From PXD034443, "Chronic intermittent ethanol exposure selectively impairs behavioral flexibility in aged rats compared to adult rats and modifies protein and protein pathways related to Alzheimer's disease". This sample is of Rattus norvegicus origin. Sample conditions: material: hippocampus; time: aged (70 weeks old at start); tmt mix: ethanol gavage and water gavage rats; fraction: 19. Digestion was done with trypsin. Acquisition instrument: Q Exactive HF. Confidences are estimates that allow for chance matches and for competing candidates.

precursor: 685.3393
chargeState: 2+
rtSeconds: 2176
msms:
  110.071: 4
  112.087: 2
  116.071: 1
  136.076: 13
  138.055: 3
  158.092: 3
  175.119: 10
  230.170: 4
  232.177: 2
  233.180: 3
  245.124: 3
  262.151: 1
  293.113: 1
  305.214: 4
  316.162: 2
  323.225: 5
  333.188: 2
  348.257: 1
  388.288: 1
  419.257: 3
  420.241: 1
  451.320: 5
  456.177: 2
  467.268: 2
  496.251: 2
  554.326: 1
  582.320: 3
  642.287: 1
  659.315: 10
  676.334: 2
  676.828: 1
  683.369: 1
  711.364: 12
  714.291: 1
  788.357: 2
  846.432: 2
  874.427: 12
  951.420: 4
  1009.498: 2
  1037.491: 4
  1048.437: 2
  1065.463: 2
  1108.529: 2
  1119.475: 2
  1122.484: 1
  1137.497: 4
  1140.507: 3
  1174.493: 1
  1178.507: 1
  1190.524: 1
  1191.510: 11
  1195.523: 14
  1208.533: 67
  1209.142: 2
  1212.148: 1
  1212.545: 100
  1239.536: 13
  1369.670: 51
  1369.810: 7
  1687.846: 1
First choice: [+304.2071]-NYEYYASR (almost certain)
PTMs: a TMTpro tag on the N-terminus
Precursor error: +0.4 ppm
Share of listed intensity explained: 37%
Bonds covered: 7 of 7
Protein match: 3'(2'),5'-bisphosphate nucleotidase 1 (Bpnt1, Q9Z1N4)
Residues: 290-297
Species: Rattus norvegicus
Neutral mass: 1368.664 Da
Stretches of unproven order: none
Annotated peaks: 112.087 = R-NH3 immonium, 136.076 = Y immonium, 158.092 = y1-NH3, 175.119 = y1, 245.124 = y2-NH3, 262.151 = y2, 305.214 = tag ion, 316.162 = y3-NH3, 333.188 = y3, 419.257 = b1, 456.177 = int(YEY), 496.251 = y4, 554.326 = a2, 582.320 = b2, 642.287 = y5-NH3, 659.315 = y5, 676.334 = precursor-H2O^2, 676.828 = precursor-NH3^2, 683.369 = a3, 711.364 = b3, 788.357 = y6, 846.432 = a4, 874.427 = b4, 951.420 = y7, 1009.498 = a5, 1037.491 = b5, 1108.529 = b6, 1369.670 = precursor